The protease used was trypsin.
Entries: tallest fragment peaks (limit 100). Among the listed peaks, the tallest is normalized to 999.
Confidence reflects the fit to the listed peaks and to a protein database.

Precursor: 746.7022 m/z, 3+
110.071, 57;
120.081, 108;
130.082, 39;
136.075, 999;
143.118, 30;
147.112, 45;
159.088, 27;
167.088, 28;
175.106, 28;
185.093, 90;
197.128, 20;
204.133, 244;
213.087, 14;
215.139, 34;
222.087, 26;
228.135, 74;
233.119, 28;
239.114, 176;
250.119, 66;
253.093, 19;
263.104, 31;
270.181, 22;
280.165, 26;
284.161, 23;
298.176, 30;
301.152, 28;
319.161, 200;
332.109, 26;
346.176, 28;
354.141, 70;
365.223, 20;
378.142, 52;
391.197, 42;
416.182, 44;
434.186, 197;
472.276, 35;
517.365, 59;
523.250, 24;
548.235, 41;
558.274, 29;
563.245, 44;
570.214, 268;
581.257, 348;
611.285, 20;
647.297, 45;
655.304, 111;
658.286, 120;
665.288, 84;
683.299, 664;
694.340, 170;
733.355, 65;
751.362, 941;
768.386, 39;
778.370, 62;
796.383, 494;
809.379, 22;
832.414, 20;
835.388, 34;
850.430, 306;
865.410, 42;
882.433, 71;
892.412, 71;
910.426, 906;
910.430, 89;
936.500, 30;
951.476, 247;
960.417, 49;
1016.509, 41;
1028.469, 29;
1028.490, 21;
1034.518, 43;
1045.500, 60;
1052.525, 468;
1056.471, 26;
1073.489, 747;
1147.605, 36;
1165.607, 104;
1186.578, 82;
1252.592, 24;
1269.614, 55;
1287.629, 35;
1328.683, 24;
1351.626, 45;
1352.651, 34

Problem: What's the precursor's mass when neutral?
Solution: 2237.085 Da, i.e. (m/z − 1.00728) × 3.

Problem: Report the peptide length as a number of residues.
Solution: Peptide length = 20 residues.

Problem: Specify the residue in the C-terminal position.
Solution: Lysine, written K.

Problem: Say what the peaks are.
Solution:
* 136.075 = imm(Y)
* 751.362 = y7
* 910.426 = b8
* 1073.489 = b9
* 683.299 = b6
* 796.383 = b7
* 1052.525 = y10
* 581.257 = y5
* 850.430 = y8
* 570.214 = b5
* 951.476 = y9
* 204.133 = y2
* 319.161 = y3
* 434.186 = y4
* 239.114 = b2
* 694.340 = y6
* 655.304 = a6
* 120.081 = imm(F)
* 1165.607 = y11
* 665.288 = b6-H2O
* 1186.578 = b10
* 228.135 = LN internal
* 882.433 = a8
* 892.412 = b8-H2O
* 354.141 = b3
* 733.355 = y7-H2O
* 778.370 = b7-H2O
* 1045.500 = a9
* 110.071 = imm(H)
* 1269.614 = b11-H2O
* 147.112 = y1
* 416.182 = y4-H2O
* 563.245 = y5-H2O
* 1034.518 = y10-H2O
* 391.197 = LNY internal
* 768.386 = a7
* 1147.605 = y11-H2O
* 1287.629 = b11
* 215.139 = LT internal
* 263.104 = FD internal
* 301.152 = y3-H2O
* 1056.471 = b9-NH3
* 332.109 = DTD internal
* 1328.683 = y12
* 270.181 = VGL internal
* 832.414 = y8-H2O
* 197.128 = LT-H2O internal
* 253.093 = HD internal

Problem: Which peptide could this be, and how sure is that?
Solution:
1. THDTDILNYLTTVGLFDDGK (99%)